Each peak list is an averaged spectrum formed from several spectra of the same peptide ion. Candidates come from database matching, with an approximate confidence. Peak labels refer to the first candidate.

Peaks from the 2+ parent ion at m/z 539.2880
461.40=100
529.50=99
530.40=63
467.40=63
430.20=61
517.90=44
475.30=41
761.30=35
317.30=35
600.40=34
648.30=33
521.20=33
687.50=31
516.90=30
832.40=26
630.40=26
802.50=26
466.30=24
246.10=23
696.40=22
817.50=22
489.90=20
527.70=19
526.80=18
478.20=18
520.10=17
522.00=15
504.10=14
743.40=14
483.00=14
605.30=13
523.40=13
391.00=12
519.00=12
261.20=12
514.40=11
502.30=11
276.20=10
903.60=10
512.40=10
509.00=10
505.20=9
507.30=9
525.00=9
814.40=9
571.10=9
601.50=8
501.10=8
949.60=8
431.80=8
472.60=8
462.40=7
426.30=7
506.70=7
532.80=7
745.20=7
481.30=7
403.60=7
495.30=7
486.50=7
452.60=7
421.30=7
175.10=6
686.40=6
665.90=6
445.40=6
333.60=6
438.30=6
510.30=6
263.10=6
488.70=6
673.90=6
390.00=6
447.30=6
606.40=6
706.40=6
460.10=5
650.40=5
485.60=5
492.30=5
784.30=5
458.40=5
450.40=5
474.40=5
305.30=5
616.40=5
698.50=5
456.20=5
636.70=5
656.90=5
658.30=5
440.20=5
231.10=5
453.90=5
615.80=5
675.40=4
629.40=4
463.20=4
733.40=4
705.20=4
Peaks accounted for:
- y1 +R, 175.10
- y2 +A, 246.10
- y3 +A, 317.30
- y4 +L, 430.20
- y6 +GI, 600.40
- y7 +S, 687.50
- y8 +D, 802.50
- y9 +F, 949.60
- y9^2, 475.30
- b3 +GAF, 276.20
- b4 +D, 391.00
- b5 +S, 478.20
- b7 +GI, 648.30
- b8 +L, 761.30
- b9 +A, 832.40
- b10 +A, 903.60
- b5-H2O, 460.10
- b7-H2O, 630.40
- b8-H2O, 743.40
- b9-H2O, 814.40
- y6+i, 601.50
First choice: GAFDSGILAAR
P(correct): 0.99
Mods: none; Monoisotopic mass: 1076.5615 Da; Cleavages seen: 8 of 10; From protein: Lysine-specific histone demethylase 1 (lsd1, Q9Y802); Residues: 742-752

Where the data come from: The sample originates from Schizosaccharomyces pombe. Fragmentation: CID. MS2 resolution: low (0.5 m/z tolerance).